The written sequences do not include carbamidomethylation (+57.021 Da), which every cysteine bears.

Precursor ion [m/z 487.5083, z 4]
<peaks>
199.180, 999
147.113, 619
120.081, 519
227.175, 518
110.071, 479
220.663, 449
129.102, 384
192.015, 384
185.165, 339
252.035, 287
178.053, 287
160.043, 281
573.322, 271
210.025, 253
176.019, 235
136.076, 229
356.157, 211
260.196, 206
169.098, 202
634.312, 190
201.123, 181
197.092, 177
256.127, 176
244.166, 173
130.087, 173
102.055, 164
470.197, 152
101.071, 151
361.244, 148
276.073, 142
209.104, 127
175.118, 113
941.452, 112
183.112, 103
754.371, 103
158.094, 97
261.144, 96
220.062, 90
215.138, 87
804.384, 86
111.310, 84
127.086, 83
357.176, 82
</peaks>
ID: LLVNSSLAHAHCAPDTLK
Confidence: highly likely
Close rivals: none
Molecular formula: C84H139N25O26S
Theoretical neutral mass: 1946.0044 Da
Precursor error: -0.1 ppm
Share of listed intensity explained: 40%
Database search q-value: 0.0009
Measured neutral mass: 1946.004 Da
Ion assignments:
immonium H	110.071
y1-H2O	129.102
y1-NH3	130.087
y1	147.113
a2	199.180
b2	227.175
y2	260.196
y3	361.244
y5	573.322
y14(2+)	754.371
y7	804.384
y8	941.452

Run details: Digestion was done with trypsin. Acquisition instrument: Orbitrap Fusion. Charge deconvolution was applied to those fragments whose charge was readable.